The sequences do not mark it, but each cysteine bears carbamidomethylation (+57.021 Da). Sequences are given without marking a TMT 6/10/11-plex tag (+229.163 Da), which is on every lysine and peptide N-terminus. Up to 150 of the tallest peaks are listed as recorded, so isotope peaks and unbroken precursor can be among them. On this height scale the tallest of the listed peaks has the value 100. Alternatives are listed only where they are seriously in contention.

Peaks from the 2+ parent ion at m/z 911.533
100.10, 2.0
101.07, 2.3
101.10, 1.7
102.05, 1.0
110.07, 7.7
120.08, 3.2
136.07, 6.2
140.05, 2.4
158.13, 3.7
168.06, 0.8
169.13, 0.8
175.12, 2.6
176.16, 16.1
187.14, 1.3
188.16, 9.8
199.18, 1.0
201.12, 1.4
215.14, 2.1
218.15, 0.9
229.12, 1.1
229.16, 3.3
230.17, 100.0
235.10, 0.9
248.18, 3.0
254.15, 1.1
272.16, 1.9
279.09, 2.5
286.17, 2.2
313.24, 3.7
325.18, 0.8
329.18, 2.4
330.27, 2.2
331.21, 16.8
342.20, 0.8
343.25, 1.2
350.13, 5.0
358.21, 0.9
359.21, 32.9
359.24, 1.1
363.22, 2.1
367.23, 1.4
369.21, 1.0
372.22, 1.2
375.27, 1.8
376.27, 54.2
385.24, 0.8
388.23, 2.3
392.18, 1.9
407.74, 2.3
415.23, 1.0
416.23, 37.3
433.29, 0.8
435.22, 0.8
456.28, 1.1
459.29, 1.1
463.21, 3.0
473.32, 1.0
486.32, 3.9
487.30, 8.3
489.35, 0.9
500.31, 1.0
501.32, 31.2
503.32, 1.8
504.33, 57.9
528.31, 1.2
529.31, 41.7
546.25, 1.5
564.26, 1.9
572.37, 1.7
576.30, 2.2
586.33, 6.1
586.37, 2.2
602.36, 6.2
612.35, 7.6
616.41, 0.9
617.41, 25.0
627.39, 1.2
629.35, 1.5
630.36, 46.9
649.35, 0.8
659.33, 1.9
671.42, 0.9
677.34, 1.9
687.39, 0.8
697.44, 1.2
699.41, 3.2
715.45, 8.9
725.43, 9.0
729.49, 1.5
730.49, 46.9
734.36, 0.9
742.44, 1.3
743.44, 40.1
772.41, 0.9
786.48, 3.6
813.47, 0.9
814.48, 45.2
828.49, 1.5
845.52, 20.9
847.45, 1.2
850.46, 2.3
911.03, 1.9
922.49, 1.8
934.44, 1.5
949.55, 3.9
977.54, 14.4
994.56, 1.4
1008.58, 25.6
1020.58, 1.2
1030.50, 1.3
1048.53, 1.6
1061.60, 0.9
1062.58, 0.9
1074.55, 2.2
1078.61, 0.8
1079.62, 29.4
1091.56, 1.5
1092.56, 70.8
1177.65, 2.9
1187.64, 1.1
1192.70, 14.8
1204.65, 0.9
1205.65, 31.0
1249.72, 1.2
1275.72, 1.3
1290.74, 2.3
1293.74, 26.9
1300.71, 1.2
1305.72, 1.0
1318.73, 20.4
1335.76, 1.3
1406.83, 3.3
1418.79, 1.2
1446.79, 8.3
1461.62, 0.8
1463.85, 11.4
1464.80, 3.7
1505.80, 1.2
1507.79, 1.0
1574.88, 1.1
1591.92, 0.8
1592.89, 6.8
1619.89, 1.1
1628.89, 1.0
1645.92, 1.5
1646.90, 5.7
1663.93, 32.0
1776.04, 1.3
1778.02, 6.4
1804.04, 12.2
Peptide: EGITLAYDLIQK
Confidence: high
Elemental formula: C78[13C]8H142N16[15N]2O24; Monoisotopic mass: 1821.0653 Da; Intensity explained: 81%; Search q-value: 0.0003; Source protein: Tetraspanin (NEMVEDRAFT_v1g198816, A7RLE9); Taxon: Nematostella vectensis; Order not fixed by the main ion series: none
Annotated peaks: 101.07 is imm. Q; 102.05 is imm. E; 136.07 is imm. Y; 187.14 is internal-IT-28; 201.12 is internal-DL-28; 215.14 is internal-IT; 229.12 is internal-DL; 230.17 is cleaved tag; 235.10 is internal-AY; 254.15 is internal-GIT-18; 272.16 is internal-GIT; 279.09 is internal-YD; 286.17 is internal-TLA; 331.21 is a1; 342.20 is internal-DLI; 350.13 is internal-AYD; 359.21 is b1; 359.24 is y1-17; 376.27 is y1; 385.24 is internal-GITL; 388.23 is a2; 392.18 is internal-YDL; 416.23 is b2; 463.21 is internal-LAYD; 486.32 is y2-18; 487.30 is y2-17; 501.32 is a3; 504.33 is y2; 529.31 is b3; 602.36 is a4; 612.35 is b4-18; 617.41 is y3; 630.36 is b4; 715.45 is a5; 725.43 is b5-18; 730.49 is y4; 743.44 is b5; 786.48 is a6; 814.48 is b6; 828.49 is y5-17; 845.52 is y5; 949.55 is a7; 977.54 is b7; 1008.58 is y6; 1061.60 is y7-18; 1062.58 is y7-17; 1074.55 is b8-18; 1079.62 is y7; 1092.56 is b8; 1177.65 is a9; 1187.64 is b9-18; 1192.70 is y8; 1205.65 is b9; 1275.72 is y9-18; 1290.74 is a10; 1293.74 is y9; 1300.71 is b10-18; 1318.73 is b10; 1406.83 is y10; 1418.79 is a11; 1446.79 is b11; 1463.85 is y11

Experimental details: Sampled organism(s): Nematostella vectensis. Digestion: trypsin. Spectra were acquired on Q Exactive.